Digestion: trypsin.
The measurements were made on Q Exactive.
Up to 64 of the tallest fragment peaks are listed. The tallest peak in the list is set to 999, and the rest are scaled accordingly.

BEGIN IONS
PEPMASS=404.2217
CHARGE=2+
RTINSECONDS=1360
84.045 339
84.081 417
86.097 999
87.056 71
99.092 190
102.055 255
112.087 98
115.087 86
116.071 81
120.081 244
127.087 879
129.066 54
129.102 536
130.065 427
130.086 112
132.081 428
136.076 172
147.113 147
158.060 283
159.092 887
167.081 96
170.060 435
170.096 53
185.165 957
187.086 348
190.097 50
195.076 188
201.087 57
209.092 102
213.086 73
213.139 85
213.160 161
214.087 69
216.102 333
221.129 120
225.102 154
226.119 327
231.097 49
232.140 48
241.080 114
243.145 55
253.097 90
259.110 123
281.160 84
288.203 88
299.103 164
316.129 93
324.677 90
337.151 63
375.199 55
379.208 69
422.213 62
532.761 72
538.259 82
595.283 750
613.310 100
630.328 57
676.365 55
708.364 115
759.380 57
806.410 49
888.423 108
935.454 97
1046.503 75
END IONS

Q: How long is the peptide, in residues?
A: It has 7 residues.

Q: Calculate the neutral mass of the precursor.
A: The m/z less the proton mass (1.00728), all multiplied by 2, is 806.429 Da.

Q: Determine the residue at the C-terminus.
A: Arginine (R).

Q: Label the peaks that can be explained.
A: y3 +AER = 375.199, y4 +Y = 538.259, y5 +G = 595.283, y6 +L = 708.364, b2 +VL = 213.160, a2 = 185.165, imm. E-H2O = 84.045, imm. L/I = 86.097, imm. E = 102.055, imm. R-NH3 = 112.087, imm. Y = 136.076

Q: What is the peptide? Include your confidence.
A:
- VLGYAER	very likely

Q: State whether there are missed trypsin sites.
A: None present.

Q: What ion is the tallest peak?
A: m/z 86.097 is imm. L/I: the immonium ion of leucine or isoleucine.